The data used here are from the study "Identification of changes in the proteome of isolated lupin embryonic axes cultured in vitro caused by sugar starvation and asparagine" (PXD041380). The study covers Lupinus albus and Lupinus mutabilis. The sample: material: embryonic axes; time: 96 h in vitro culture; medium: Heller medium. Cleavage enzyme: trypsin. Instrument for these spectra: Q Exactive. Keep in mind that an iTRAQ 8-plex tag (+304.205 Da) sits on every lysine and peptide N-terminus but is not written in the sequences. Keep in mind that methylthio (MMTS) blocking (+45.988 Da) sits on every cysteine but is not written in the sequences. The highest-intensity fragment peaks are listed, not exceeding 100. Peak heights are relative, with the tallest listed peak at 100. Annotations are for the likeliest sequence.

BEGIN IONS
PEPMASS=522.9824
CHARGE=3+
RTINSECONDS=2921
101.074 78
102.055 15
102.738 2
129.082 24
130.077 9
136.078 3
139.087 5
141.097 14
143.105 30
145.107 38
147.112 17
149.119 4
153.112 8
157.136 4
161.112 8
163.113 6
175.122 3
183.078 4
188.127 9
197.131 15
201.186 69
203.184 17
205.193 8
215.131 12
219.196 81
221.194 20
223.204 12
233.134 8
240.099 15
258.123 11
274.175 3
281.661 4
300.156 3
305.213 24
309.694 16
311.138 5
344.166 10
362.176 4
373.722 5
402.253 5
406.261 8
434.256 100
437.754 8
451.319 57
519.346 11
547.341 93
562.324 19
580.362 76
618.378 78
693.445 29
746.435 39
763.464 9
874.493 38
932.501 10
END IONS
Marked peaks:
mz,ion
451.319,y1 +K
580.362,y2 +E
693.445,y3 +I
434.256,b1 +E
547.341,b2 +L
618.378,b3 +A
746.435,b4 +Q
874.493,b5 +Q
402.253,y4-18^2
406.261,a1
519.346,a2
102.055,immonium E
305.213,tag ion
First choice: ELAQQIEK
Probability correct: 0.99
Modifications: only the fixed ones | Chemical formula: C55[13C]14H119N17[15N]2O21 | Calculated monoisotopic mass: 1565.9238 Da | Precursor mass error: +1.0 ppm | Matched intensity: 48% | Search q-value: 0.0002